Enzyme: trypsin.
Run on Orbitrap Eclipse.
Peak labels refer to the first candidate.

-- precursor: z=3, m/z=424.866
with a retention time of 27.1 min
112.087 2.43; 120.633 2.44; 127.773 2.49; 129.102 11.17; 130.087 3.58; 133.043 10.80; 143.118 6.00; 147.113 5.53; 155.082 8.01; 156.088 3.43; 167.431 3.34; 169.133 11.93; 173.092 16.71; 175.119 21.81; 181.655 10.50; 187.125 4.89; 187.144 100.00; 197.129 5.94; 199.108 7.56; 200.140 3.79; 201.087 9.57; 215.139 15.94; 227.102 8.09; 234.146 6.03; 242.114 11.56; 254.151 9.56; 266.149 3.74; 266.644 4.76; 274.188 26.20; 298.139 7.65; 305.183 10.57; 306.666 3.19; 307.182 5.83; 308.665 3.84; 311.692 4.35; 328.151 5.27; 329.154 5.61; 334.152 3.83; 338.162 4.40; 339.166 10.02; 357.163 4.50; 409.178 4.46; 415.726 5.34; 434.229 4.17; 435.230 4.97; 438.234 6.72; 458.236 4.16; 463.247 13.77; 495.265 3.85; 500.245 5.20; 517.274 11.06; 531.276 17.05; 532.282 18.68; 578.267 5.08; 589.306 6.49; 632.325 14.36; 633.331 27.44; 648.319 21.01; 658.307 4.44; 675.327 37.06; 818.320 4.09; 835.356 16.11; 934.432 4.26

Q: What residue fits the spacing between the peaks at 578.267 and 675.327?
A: Measured gap 97.060 versus residue mass 97.053: a match to proline (P).

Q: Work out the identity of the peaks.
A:
- y1, 175.119
- y3, 463.247
- y4, 578.267
- y5, 675.327
- y5^2+, 338.162
- y6, 835.356
- y7, 934.432
- b2, 155.082
- b3, 242.114
- b4, 339.166
- b5, 438.234
- y5-NH3, 658.307
- y6-NH3, 818.320
- y6-H2O^2+, 409.178
- immonium R-NH3, 112.087
- immonium C(cam), 133.043

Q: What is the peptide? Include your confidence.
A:
1. PGSPVC[Carbamidomethyl]PDC[Carbamidomethyl]KR, very high, 99%

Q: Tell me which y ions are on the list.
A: y1, y3, y4, y5, y6 and y7.